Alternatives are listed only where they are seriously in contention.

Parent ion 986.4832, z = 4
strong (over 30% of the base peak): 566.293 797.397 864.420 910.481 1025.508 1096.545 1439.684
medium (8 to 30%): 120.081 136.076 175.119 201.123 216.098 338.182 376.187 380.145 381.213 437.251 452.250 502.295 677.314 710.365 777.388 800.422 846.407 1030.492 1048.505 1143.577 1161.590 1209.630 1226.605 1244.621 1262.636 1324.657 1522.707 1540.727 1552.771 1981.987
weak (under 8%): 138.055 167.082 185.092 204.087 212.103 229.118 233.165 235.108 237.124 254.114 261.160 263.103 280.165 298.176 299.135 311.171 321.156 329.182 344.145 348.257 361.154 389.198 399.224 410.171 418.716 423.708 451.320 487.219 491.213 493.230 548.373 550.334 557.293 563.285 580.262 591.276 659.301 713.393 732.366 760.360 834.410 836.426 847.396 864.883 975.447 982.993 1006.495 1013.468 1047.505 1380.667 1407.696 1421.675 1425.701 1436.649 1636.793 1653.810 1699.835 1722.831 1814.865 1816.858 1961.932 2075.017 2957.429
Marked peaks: 175.119 [y1 +R], 338.182 [y2 +Y], 437.251 [y3 +V], 550.334 [y4 +L], 710.365 [y5 +C(cam)], 797.397 [y6 +S], 910.481 [y7 +L], 1025.508 [y8 +D], 1096.545 [y9 +A], 1209.630 [y10 +L], 1324.657 [y11 +D], 1439.684 [y12 +D], 1552.771 [y13 +I], 1699.835 [y14 +F], 1814.865 [y15 +D], 1961.932 [y16 +F], 2075.017 [y17 +L], 452.250 [b1 +(tmtpro)-M(ox)], 566.293 [b2 +N], 777.388 [b4 +PN], 864.420 [b5 +S], 1048.505 [b7 +PS], 1161.590 [b8 +I], 1262.636 [b9 +T], 1425.701 [b10 +Y], 1540.727 [b11 +D], 1653.810 [b12 +I], 1981.987 [b15 +SQL], 321.156 [y2-NH3], 1421.675 [y12-H2O], 502.295 [b2-CH4SO], 713.393 [b4-CH4SO], 760.360 [b4-NH3], 800.422 [b5-CH4SO], 846.407 [b5-H2O], 847.396 [b5-NH3], 1030.492 [b7-H2O], 1143.577 [b8-H2O], 1244.621 [b9-H2O], 1407.696 [b10-H2O], 1522.707 [b11-H2O], 1636.793 [b12-NH3], 1722.831 [b13-H2O], 836.426 [a5], 167.082 [int(SP-H2O)], 185.092 [int(SP)], 201.123 [int(SI)], 212.103 [int(NP)], 216.098 [int(SQ)], 229.118 [int(DI)], 233.165 [int(LF-CO)], 235.108 [int(FD-CO)], 261.160 [int(LF)], 263.103 [int(FD)], 280.165 [int(PSI-H2O)], 298.176 [int(PSI)], 299.135 [int(PNS)], 311.171 [int(ISQ-H2O)], 329.182 [int(ISQ)], 344.145 [int(IDD)], 361.154 [int(LSC(cam))], 376.187 [int(LFD)], 380.145 [int(TYD)], 399.224 [int(PSIT)], 410.171 [int(FDF)], 491.213 [int(DFID)], 493.230 [int(ITYD)], 677.314 [int(PSITYD)], 120.081 [F immonium], 136.076 [Y immonium]
Suggested sequence: (tmtpro)-M(ox)NPNSPSITYDISQLFDFIDDLADLSC(cam)LVYR, very strong
PTMs: a TMTpro tag on the N-terminus, oxidation on M1 and carbamidomethylation on C27
Molecular formula: C169[13C]7H269N39[15N]2O57S2
Calculated mass: 3941.9028 Da
Error: +0.2 ppm
Matched intensity: 89%
Backbone bonds with an ion: 27 of 30
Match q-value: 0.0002
Organism: Rattus norvegicus
Order not shown by the fragments: P3-N4, P6-S7, S13-Q14

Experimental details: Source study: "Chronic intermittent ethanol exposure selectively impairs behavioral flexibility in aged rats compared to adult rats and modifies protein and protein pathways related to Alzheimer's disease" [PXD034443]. This sample is of Rattus norvegicus origin. Experimental condition: material: hippocampus; time: aged (70 weeks old at start); tmt mix: ethanol gavage and water gavage rats; fraction: 10. The sample was digested using trypsin. Mass spectrometer: Q Exactive HF.